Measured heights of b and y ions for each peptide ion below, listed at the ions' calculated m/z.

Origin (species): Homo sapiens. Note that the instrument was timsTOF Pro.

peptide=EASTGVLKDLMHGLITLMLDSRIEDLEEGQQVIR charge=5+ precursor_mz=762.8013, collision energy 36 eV
(387.27, 408) = y3
(515.33, 816) = y4
(545.26, 833) = b6
(641.83, 599) = b12++
(643.39, 400) = y5
(658.33, 649) = y11++
(658.34, 458) = b7
(670.34, 649) = b13++
(700.41, 599) = y6
(783.42, 699) = b15++
(829.45, 583) = y7
(890.49, 541) = b17++
(901.46, 674) = b9
(956.01, 916) = b18++
(958.50, 541) = y8
(1012.55, 999) = b19++
(1016.01, 608) = y17++

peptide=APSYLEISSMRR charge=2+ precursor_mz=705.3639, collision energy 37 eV
(419.19, 210) = b4
(462.26, 463) = y3
(636.32, 368) = y5
(661.32, 999) = b6
(749.41, 715) = y6
(861.44, 873) = b8
(991.54, 652) = y8
(1241.63, 652) = y10

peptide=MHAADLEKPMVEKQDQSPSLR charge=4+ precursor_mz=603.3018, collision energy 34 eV
(340.14, 730) = b3
(448.72, 676) = b8++
(472.29, 485) = y4
(497.24, 120) = b9++
(526.21, 449) = b5
(529.78, 455) = y9++
(559.32, 903) = y5
(562.77, 784) = b10++
(594.30, 467) = y10++
(612.30, 155) = b11++
(639.29, 778) = b6
(643.84, 999) = y11++
(687.38, 640) = y6
(709.36, 592) = y12++
(757.89, 413) = y13++
(768.33, 353) = b7
(802.41, 287) = y7
(821.93, 443) = y14++
(930.46, 532) = y8
(1058.56, 168) = y9
(1187.60, 287) = y10
(1286.67, 263) = y11

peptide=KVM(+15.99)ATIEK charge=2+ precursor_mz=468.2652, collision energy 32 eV
(276.16, 999) = y2
(389.24, 819) = y3
(708.36, 730) = y6
(789.42, 544) = b7
(807.43, 461) = y7

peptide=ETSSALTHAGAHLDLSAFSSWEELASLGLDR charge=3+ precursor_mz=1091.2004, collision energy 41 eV
(460.25, 313) = y4
(573.34, 539) = y5
(660.37, 469) = y6
(690.33, 452) = b7
(731.40, 791) = y7
(752.87, 808) = b15++
(831.91, 999) = b17++
(973.53, 460) = y9
(1214.56, 739) = b23++
(1291.64, 817) = y24++
(1306.62, 791) = b25++
(1406.67, 487) = b27++

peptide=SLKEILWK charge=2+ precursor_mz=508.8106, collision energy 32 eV
(333.19, 479) = y2
(446.28, 999) = y3
(559.36, 804) = y4
(571.34, 585) = b5
(684.43, 617) = b6
(688.40, 788) = y5
(816.50, 414) = y6
(929.58, 577) = y7